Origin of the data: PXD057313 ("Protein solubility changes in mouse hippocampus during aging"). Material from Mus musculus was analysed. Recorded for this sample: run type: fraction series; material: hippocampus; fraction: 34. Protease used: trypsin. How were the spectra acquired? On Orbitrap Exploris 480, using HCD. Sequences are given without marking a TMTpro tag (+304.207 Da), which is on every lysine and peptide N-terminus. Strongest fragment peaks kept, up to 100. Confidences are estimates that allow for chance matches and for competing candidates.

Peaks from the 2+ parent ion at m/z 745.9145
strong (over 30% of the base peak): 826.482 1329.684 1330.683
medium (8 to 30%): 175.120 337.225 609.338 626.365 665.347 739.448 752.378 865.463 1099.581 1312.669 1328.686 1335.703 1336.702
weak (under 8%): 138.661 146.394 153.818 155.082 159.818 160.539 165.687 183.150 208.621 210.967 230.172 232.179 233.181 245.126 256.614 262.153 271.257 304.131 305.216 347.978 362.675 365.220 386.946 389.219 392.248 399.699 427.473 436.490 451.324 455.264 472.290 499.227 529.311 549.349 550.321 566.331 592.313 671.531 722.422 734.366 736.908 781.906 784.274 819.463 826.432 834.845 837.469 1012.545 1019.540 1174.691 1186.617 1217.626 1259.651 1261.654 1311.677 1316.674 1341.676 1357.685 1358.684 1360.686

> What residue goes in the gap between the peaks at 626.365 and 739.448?
Observed 113.083, residue mass 113.084, matched to leucine or isoleucine (L/I).

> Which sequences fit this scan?
SSADSLPGPISR
Confidence in the match: 0.99

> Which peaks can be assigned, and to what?
y(1): 175.12
y(2): 262.15
y(4): 472.29
y(5): 529.31
y(6): 626.37
y(7): 739.45
y(8): 826.48
y(10): 1012.55
y(11): 1099.58
b(1): 392.25
b(3): 550.32
b(4): 665.35
b(5): 752.38
b(6): 865.46
b(8): 1019.54
y(2)-NH3: 245.13
y(4)-NH3: 455.26
y(6)-NH3: 609.34
y(7)-NH3: 722.42
b(5)-H2O: 734.37
a(6): 837.47
prec-H2O²⁺: 736.91
internal-PG: 155.08
internal-LPGP: 365.22
cleaved tag: 305.22

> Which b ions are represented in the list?
b1, b3, b4, b5, b6 and b8.

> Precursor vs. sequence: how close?
Using the theoretical m/z of 745.9103, one obtains an error of +5.6 ppm.

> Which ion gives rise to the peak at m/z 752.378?
The ion b(5) accounts for m/z 752.378: the first 5 residues (SSADS), charge 1+.

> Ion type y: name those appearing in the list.
y1, y2, y4, y5, y6, y7, y8, y10 and y11.